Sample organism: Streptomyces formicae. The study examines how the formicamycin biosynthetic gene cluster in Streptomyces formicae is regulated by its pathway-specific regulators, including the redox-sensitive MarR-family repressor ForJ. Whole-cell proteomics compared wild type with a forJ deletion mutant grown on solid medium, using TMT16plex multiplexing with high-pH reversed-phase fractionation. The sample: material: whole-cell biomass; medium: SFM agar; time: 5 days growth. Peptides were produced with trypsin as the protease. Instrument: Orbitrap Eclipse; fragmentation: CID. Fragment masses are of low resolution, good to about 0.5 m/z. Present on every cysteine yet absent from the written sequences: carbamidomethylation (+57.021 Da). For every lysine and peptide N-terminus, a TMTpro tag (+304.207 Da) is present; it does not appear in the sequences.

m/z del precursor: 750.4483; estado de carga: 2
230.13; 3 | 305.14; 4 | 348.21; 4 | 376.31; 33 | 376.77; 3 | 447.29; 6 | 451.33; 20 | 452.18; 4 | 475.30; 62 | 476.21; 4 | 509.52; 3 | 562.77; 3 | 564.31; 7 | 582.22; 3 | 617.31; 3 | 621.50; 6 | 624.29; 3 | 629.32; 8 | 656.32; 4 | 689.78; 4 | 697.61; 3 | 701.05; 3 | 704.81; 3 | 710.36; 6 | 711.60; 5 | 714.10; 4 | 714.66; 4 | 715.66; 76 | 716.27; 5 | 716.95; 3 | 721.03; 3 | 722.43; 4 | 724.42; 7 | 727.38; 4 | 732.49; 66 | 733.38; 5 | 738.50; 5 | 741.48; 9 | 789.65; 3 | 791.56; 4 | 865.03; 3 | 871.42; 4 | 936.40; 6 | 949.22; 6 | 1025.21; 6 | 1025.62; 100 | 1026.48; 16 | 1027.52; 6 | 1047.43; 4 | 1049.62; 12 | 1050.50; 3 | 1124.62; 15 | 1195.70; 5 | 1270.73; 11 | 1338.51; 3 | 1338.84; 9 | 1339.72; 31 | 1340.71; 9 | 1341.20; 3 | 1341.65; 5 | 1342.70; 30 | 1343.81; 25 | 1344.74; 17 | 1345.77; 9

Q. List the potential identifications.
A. AVPGCFLK
Estimated confidence: confident

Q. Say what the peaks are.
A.
1025.62: y6+
475.30: b2+
376.31: b1+
451.33: y1+
1026.48: y6+ M+1
1124.62: y7+
1049.62: b7+
741.48: prec-H2O++
629.32: b4+
564.31: y2+
936.40: b6+
447.29: a2+
871.42: y4+
476.21: b2+ M+1
348.21: a1+
452.18: y1+ M+1
562.77: y7++
1050.50: b7+ M+1

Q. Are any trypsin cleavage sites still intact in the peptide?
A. None.

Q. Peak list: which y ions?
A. y1, y2, y4, y6 and y7.

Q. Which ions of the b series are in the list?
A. b1, b2, b4, b6 and b7.

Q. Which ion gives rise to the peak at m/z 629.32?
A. Ion b4+ is the peak at m/z 629.32: the first 4 residues (AVPG), charge 1+.